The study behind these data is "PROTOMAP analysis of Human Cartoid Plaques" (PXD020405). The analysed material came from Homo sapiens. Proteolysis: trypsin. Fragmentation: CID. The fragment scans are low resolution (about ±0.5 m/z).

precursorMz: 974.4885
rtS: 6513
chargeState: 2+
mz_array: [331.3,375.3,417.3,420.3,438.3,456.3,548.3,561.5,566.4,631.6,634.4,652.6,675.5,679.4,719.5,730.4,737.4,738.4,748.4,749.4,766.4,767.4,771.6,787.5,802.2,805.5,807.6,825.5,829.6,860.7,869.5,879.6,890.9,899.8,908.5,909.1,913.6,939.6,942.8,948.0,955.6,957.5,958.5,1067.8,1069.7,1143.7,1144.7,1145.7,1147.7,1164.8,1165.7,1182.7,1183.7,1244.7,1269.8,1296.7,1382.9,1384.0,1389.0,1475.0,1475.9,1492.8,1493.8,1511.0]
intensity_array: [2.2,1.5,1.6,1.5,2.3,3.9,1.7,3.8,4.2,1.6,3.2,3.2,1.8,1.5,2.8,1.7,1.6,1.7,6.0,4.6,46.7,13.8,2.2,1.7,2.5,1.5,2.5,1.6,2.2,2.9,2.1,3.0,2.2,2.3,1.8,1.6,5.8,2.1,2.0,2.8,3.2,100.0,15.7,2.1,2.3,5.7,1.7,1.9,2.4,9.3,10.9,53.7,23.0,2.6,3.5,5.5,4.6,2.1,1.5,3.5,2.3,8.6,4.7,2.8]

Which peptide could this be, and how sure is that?
LTLQPVDNSTISLQM[Oxidation]GTN
Assignment confidence: confident

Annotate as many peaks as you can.
- b4, 456.3
- y5, 566.4
- b6-H2O, 634.4
- b6, 652.6
- y6, 679.4
- y7-H2O, 748.4
- y7, 766.4
- y7 iso1, 767.4
- y8, 879.6
- b10, 1069.7
- b11-H2O, 1164.8
- b11-NH3, 1165.7
- b11, 1182.7
- b11 iso1, 1183.7
- b12, 1269.8
- y12, 1296.7
- b13, 1382.9
- b13 iso1, 1384.0
- y14-H2O, 1475.0
- y14-H2O iso1, 1475.9
- y14, 1492.8
- b14, 1511.0

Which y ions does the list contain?
y5, y6, y7, y8, y12 and y14.

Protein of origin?
Calponin-3 (CNN3, Q15417), residues 233 to 250.